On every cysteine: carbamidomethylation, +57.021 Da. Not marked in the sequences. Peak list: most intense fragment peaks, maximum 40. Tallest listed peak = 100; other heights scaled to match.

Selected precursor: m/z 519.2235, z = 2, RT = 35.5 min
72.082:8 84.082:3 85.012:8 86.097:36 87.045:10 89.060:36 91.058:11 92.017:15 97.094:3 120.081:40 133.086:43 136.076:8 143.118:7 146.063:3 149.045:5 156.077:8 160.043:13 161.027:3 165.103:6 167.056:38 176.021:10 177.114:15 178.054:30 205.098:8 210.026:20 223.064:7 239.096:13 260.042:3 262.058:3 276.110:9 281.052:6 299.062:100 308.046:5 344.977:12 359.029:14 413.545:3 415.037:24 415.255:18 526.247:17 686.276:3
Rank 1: FGFCPMAAH (likely)
Peak labels: {"156.077": "y(1)", "526.247": "y(5)", "686.276": "y(6)", "205.098": "b(2)", "120.081": "imm. F"}

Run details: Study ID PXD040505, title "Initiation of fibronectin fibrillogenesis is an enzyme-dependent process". Species: Homo sapiens. The sample was digested using trypsin. Ion dissociation was performed by HCD.